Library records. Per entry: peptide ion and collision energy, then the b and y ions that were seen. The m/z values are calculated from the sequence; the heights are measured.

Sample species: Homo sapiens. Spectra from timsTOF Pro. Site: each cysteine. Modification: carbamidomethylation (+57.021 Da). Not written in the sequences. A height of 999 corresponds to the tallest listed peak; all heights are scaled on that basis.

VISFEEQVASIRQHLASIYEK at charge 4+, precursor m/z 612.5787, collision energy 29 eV
300.192 543 b3
439.219 288 y3
576.303 865 b5
679.383 396 y11++
705.345 831 b6
710.372 329 y6
722.899 597 y12++
758.418 597 y13++
807.952 704 y14++
823.456 483 y7
871.981 999 y15++
936.502 590 y16++
960.515 315 y8
1003.509 329 b9
1118.074 677 y19++

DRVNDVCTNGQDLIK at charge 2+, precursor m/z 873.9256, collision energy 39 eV
260.197 553 y2
272.135 306 b2
373.281 579 y3
485.247 286 b4
488.308 326 y4
600.274 446 b5
699.342 999 b6
859.373 326 b7
1048.509 360 y9
1074.463 433 b9
1259.543 286 b11
1487.654 213 b13

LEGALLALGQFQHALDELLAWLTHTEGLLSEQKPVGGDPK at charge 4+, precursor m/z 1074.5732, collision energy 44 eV
237.121 999 y5++
243.134 454 b2
244.166 539 y2
300.155 470 b3
371.193 636 b4
463.259 118 y9++
473.235 379 y5
484.277 775 b5
572.304 230 y6
597.361 588 b6
668.398 315 b7
669.357 914 y7
689.878 673 b13++
781.482 507 b8
781.938 358 b15++
797.452 475 y8
838.503 374 b9
896.465 695 y17++
925.510 460 y9
946.989 700 y18++
1003.531 523 y19++
1052.575 331 b20++
1054.553 128 y10
1096.571 518 y20++
1132.089 742 y21++
1141.585 214 y11
1188.632 481 y22++
1252.681 299 b23++
1309.695 539 y24++

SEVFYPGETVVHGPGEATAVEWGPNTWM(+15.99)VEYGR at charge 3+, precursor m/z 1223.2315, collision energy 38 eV
395.204 959 y3
524.246 796 y4
626.282 650 b5
634.790 999 y10++
756.340 593 y12++
956.429 366 y7
964.955 699 b19++
1079.010 690 b21++
1172.050 950 b22++
1200.561 512 b23++
1268.573 73 y10
1325.594 731 y11
1521.706 861 y28++

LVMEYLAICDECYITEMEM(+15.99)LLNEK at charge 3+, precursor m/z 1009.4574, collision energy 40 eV
213.160 589 b2
344.200 263 b3
390.198 536 y3
473.243 505 b4
503.282 300 y4
616.366 999 y5
627.291 468 y10++
636.306 379 b5
749.390 541 b6
763.402 210 y6
765.365 231 y12++
820.427 458 b7
892.444 358 y7
933.511 284 b8
967.415 547 y15++
1023.485 315 y8
1047.430 342 y16++
1103.972 515 y17++
1139.491 126 y18++
1152.527 294 y9
1253.575 447 y10
1337.612 373 b11
1366.659 242 y11
1407.606 300 y22++

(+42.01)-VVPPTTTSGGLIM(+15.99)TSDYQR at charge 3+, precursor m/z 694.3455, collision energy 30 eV
600.290 54 y10++
628.801 999 y11++
823.888 898 y15++
920.941 505 y17++
939.478 161 b10

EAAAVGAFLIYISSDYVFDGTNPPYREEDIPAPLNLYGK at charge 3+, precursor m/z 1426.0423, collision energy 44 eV
570.288 628 b7
717.357 937 b8
804.461 515 y7
830.441 350 b9
972.551 690 y9
986.512 999 y17++

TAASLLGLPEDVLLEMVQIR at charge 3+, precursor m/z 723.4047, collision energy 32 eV
288.203 708 y2
416.262 549 y3
557.329 999 b6
727.435 391 b8
775.413 774 y6
1068.557 375 b11